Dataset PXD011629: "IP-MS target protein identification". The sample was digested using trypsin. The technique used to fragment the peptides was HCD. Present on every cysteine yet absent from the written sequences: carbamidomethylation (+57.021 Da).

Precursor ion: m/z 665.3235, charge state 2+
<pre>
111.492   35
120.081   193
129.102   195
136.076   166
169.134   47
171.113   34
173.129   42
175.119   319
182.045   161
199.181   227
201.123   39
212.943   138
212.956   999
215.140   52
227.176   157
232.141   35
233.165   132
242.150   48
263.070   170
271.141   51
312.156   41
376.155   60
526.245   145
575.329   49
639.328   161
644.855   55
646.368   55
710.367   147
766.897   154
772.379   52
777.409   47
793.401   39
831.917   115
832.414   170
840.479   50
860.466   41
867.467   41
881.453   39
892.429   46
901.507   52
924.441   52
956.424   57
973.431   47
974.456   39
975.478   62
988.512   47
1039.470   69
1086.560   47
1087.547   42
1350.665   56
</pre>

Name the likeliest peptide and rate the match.
LLM(ox)DMALFM(ox)GR
Confidence in the match: 90%
Close rivals: LLMDM(ox)ALFM(ox)GR (confidence 5%)

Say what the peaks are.
175.119 y1 | 232.141 y2 | 526.245 y4 | 639.328 y5 | 710.367 y6 | 956.424 y8 | 227.176 b2 | 575.329 y5-CH4SO | 646.368 y6-CH4SO | 777.409 y7-CH4SO | 1039.470 y9-CH4SO | 199.181 a2 | 376.155 internal LM(ox)D | 120.081 Imm-F

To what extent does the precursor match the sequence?
Referenced to the computed m/z of 665.3218, the error is +2.5 ppm.